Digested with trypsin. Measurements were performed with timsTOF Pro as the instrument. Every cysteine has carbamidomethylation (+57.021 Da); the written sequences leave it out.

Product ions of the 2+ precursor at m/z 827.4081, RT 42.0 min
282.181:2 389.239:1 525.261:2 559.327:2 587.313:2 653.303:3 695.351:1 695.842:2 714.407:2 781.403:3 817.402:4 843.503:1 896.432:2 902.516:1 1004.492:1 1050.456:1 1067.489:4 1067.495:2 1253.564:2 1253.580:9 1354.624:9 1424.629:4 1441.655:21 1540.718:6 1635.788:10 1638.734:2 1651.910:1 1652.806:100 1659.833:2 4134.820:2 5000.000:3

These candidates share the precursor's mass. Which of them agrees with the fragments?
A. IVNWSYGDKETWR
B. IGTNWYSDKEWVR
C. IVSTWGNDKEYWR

C, i.e. IVSTWGNDKEYWR. The b and y ions that match come to 2 for A, 1 for B and 9 for C.

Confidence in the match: 99%
Peak identities:
mz,ion
282.181,b3-H2O
559.327,a5
587.313,b5
653.303,y4
781.403,y5
896.432,y6
1050.456,y8-NH3
1067.489,y8
1253.564,y9
1354.624,y10
1424.629,y11-NH3
1441.655,y11
1540.718,y12